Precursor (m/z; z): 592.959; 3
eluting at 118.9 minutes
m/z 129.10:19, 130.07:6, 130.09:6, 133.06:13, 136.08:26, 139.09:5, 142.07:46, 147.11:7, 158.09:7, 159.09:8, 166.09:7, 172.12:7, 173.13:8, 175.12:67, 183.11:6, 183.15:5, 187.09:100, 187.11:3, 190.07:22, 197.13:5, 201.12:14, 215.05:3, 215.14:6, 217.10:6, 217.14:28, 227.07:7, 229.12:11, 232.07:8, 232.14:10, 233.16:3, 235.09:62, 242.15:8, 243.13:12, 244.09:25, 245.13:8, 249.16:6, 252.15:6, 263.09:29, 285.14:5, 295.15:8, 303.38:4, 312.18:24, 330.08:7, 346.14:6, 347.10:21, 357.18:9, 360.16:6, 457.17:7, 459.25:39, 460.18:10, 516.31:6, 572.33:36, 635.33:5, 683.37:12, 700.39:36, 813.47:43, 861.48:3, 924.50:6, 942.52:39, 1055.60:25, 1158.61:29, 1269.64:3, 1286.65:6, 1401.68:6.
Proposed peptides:
1. MMLDQCLELQLFHR 99%
Elemental formula: C77H125N21O21S3 | Monoisotopic mass: 1775.8521 Da | Intensity explained: 63% | Cleavages seen: 10 of 13 | Protein: Spectrin alpha, non-erythrocytic 1 (SPTAN1, A0ABI8AFI9) | Residues: 1439-1452 | Species: Felis catus | Precursor neutral mass: 1775.855 Da | Order taken from the database: L3-Q5
Fragment annotation: 158.09 [y1-NH3+], 175.12 [y1+], 201.12 [int(LD-CO)], 215.14 [int(LE-CO)], 217.10 [int(CL)], 217.14 [int(ML-CO)], 229.12 [int(LD)], 232.07 [int(QC)], 235.09 [a2+], 242.15 [int(LQ)], 243.13 [int(LE)], 244.09 [int(DQ)], 245.13 [int(ML)], 263.09 [b2+], 285.14 [int(FH)], 295.15 [y2-NH3+], 312.18 [y2+], 346.14 [int(CLE)], 347.10 [int(DQC)], 357.18 [int(LDQ)], 360.16 [int(MLD)], 459.25 [y3+], 460.18 [int(LDQC)], 572.33 [y4+], 683.37 [y5-NH3+], 700.39 [y5+], 813.47 [y6+], 924.50 [y7-H2O+], 942.52 [y7+], 1055.60 [y8+], 1158.61 [y9+], 1269.64 [y10-NH3+]

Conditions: The material is from Felis catus. Sample conditions: material: brain tissue; health: healthy. Digestion: trypsin. Fragmentation was carried out by HCD, with Q Exactive HF as the instrument.